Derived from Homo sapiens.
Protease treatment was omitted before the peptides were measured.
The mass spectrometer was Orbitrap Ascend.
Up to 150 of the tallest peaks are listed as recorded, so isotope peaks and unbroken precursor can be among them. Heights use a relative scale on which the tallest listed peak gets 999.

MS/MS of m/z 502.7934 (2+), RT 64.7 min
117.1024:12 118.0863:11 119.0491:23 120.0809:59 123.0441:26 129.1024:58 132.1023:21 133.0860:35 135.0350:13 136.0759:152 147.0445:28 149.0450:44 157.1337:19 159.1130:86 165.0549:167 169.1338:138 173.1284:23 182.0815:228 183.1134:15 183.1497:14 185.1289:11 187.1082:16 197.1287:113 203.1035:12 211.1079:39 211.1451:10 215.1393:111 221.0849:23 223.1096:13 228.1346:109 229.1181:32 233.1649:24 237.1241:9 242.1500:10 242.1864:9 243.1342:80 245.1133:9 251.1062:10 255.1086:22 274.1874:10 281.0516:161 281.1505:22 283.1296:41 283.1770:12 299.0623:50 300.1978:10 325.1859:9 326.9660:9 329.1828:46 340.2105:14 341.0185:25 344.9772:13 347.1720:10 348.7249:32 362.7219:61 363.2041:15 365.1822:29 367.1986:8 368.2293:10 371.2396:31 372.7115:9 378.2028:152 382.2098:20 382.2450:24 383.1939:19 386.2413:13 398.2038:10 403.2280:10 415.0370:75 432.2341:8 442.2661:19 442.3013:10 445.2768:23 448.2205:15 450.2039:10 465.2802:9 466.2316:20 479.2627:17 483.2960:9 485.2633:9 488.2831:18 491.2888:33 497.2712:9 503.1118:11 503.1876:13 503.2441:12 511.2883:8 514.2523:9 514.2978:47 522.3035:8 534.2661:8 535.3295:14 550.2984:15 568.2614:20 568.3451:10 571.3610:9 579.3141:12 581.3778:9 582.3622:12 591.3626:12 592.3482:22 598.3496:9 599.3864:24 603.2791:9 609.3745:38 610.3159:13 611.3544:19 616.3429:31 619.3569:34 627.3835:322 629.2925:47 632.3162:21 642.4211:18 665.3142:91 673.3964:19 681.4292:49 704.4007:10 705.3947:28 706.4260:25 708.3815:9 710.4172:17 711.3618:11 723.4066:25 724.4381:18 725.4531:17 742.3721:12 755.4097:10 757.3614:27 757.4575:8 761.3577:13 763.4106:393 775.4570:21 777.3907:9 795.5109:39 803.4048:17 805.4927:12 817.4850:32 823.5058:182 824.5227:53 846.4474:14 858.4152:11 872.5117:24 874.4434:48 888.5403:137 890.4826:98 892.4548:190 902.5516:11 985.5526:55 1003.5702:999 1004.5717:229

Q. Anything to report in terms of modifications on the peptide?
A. The answer is no.

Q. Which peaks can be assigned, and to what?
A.
m/z 182.0815: y1
m/z 281.1505: y2
m/z 378.2028: y3
m/z 491.2888: y4
m/z 386.2413: b4
m/z 514.2978: b5
m/z 627.3835: b6
m/z 724.4381: b7
m/z 362.7219: b7^2+
m/z 823.5058: b8
m/z 465.2802: y8-H2O^2+
m/z 368.2293: b4-H2O
m/z 497.2712: b5-NH3
m/z 609.3745: b6-H2O
m/z 706.4260: b7-H2O
m/z 805.4927: b8-H2O
m/z 599.3864: a6
m/z 795.5109: a8
m/z 329.1828: int. TVQ
m/z 442.2661: int. TVQI
m/z 136.0759: imm Y

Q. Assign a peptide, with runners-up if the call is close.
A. GKTVQIPVY (0.99)

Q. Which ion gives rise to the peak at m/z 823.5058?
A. m/z 823.5058 corresponds to b8, i.e. the first 8 residues (GKTVQIPV), charge 1+.

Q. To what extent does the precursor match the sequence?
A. The mass error is +2.0 ppm, as the calculated m/z is 502.7924.

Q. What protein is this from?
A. Uridine-cytidine kinase 2 (UCK2, Q9BZX2), residues 104 to 112.

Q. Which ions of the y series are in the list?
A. y1, y2, y3 and y4.